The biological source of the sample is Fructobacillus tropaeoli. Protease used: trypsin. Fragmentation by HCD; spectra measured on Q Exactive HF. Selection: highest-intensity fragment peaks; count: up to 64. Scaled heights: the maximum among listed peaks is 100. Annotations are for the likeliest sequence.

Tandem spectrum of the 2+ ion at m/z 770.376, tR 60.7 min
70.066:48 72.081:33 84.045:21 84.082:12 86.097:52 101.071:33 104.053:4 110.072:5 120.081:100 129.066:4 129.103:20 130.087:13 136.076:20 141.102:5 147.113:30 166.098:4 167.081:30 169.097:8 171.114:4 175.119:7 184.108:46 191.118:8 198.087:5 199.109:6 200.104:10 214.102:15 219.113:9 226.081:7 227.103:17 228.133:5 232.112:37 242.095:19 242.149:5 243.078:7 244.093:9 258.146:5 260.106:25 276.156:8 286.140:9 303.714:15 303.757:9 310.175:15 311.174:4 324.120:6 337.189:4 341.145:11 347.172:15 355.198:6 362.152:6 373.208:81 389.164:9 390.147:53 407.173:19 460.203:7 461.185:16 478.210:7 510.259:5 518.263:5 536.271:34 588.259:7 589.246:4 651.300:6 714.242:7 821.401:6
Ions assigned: y1 +K = 147.113, y2 +E = 276.156, y3 +P = 373.208, y4 +Y = 536.271, y5 +D = 651.300, y7 +GL = 821.401, b2 +QM = 260.106, b3 +F = 407.173, b4 +A = 478.210, y1-H2O = 129.103, y1-NH3 = 130.087, y2-H2O = 258.146, y3-H2O = 355.198, y4-H2O = 518.263, b2-H2O = 242.095, b2-NH3 = 243.078, b3-H2O = 389.164, b3-NH3 = 390.147, b4-H2O = 460.203, b4-NH3 = 461.185, b5-H2O = 588.259, b5-NH3 = 589.246, a1 = 101.071, a2 = 232.112, LG internal = 171.114, FA-CO internal = 191.118, PE-CO internal = 199.109, AQ internal = 200.104, FA internal = 219.113, PE internal = 227.103, QL internal = 242.149, GLD internal = 286.140, FAQ internal = 347.172, immonium P = 70.066, immonium E-H2O = 84.045, immonium K-NH3 = 84.082, immonium L/I = 86.097, immonium M = 104.053, immonium F = 120.081, immonium Y = 136.076
Match: QMFAQLGLDYPEK
Confidence: 99%
Mods: none | Chemical formula: C70H106N16O21S | Calculated monoisotopic mass: 1538.7439 Da | Matched intensity: 75% | Bonds covered: 9 of 12 | Source protein: Methionine--tRNA ligase (metG, A0A3F3HG39) | Precursor neutral mass: 1538.737 Da